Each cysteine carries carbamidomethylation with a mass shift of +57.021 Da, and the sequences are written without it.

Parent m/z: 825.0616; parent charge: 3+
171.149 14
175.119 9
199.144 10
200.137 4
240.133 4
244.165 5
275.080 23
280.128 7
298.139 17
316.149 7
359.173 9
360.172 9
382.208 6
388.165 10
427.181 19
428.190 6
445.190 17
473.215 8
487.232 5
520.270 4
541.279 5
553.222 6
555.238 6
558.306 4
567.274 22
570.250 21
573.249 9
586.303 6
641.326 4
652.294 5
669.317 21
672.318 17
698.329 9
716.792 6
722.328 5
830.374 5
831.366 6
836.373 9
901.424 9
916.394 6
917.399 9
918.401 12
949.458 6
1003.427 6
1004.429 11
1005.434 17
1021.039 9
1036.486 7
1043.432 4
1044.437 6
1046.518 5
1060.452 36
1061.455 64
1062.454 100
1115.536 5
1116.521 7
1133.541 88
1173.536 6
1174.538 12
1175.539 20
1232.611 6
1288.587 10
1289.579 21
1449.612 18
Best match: [Acetyl]-ATTEQVPAASNEVPSLNSDNATSK [90%]
Modified residues: acetylation on the N-terminus | Elemental formula: C101H165N29O43 | Monoisotopic mass: 2472.1616 Da | Explained intensity: 33% | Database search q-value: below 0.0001 | Precursor neutral mass: 2472.163 Da | Stretches of unproven order: A1-T3, P7-E12, S18-D19, N20-K24
Matched peaks:
171.149 14 ?
175.119 9 ?
199.144 10 ?
200.137 4 ?
240.133 4 internal PAA
244.165 5 ?
275.080 23 ?
280.128 7 ?
298.139 17 b3-H2O
316.149 7 b3
359.173 9 ?
360.172 9 ?
382.208 6 ?
388.165 10 ?
427.181 19 b4-H2O
428.190 6 ?
445.190 17 b4
473.215 8 ?
487.232 5 ?
520.270 4 y5
541.279 5 ?
553.222 6 ?
555.238 6 b5-H2O
558.306 4 ?
567.274 22 y11^2
570.250 21 internal PAASNE
573.249 9 b5
586.303 6 ?
641.326 4 ?
652.294 5 ?
669.317 21 ?
672.318 17 b6
698.329 9 ?
716.792 6 ?
722.328 5 y7
830.374 5 ?
831.366 6 ?
836.373 9 y8
901.424 9 y18^2
916.394 6 ?
917.399 9 ?
918.401 12 ?
949.458 6 y9
1003.427 6 ?
1004.429 11 ?
1005.434 17 ?
1021.039 9 ?
1036.486 7 y10
1043.432 4 ?
1044.437 6 ?
1046.518 5 ?
1060.452 36 ?
1061.455 64 ?
1062.454 100 ?
1115.536 5 y11-H2O
1116.521 7 y11-NH3
1133.541 88 y11
1173.536 6 ?
1174.538 12 ?
1175.539 20 ?
1232.611 6 y12
1288.587 10 ?
1289.579 21 ?
1449.612 18 ?

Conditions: Taxonomy: Nasonia vitripennis. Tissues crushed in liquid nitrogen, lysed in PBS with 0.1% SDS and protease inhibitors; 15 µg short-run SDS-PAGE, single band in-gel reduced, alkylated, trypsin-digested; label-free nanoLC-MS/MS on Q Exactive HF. Protease for the digest: trypsin. Measurements were performed with Q Exactive HF as the instrument.